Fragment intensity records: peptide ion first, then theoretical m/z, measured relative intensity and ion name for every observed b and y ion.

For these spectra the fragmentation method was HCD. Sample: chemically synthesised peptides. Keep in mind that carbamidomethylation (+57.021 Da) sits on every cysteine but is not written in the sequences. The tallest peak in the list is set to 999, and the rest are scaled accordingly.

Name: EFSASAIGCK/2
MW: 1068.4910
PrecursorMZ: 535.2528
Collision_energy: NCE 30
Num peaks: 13
147.113 100 y1+
277.118 130 b2+
307.143 140 y2+
353.681 10 y7++
364.165 689 y3+
397.197 20 y8++
470.731 20 y9++
477.249 400 y4+
548.286 420 y5+
635.318 999 y6+
706.355 380 y7+
793.387 929 y8+
940.456 30 y9+

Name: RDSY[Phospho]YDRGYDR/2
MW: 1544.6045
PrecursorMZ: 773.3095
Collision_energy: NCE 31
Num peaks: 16
175.119 999 y1+
272.135 719 b2+
290.146 20 y2+
359.167 40 b3+
453.209 10 y3+
510.231 150 y4+
628.740 50 b9++
637.746 140 y9++
666.332 190 y5+
686.254 400 b10++
695.259 220 y10++
880.287 410 b6+
1036.388 50 b7+
1274.484 360 y9+
1371.500 509 b10+
1389.511 20 y10+

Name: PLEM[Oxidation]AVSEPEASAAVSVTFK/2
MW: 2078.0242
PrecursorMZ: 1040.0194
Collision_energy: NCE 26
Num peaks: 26
147.113 20 y1+
211.144 50 b2+
294.181 70 y2+
340.187 140 b3+
395.229 160 y3+
487.222 140 b4+
558.259 310 b5+
581.329 220 y5+
657.328 659 b6+
680.398 90 y6+
744.360 150 b7+
751.435 80 y7+
822.472 20 y8+
870.430 20 y17++
873.402 519 b8+
909.504 100 y9+
934.951 40 y18++
980.541 70 y10+
1170.535 30 b11+
1206.636 999 y12+
1328.604 30 b13+
1335.679 170 y13+
1422.711 669 y14+
1498.709 70 b15+
1521.780 140 y15+
1592.817 60 y16+

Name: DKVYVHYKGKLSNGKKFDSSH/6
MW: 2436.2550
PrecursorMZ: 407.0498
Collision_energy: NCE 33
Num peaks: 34
156.077 999 y1+
243.109 190 y2+
244.129 130 b2+
296.622 20 y5++
302.487 70 y8+++
330.141 260 y3+
343.198 150 b3+
360.669 100 y6++
369.512 30 y10+++
371.698 20 b6++
407.207 120 y11+++
424.717 90 y7++
445.168 190 y4+
449.905 10 y12+++
453.229 140 b7++
468.913 40 y13+++
506.261 110 b4+
510.249 60 y9++
511.611 50 y14+++
553.765 150 y10++
565.965 70 y15+++
592.236 190 y5+
605.329 30 b5+
610.307 80 y11++
611.652 110 y16+++
644.674 20 y17+++
674.354 10 y12++
702.865 40 y13++
703.381 30 b18+++
720.331 80 y6+
742.388 10 b6+
766.915 20 y14++
848.444 30 y15++
905.448 10 y8+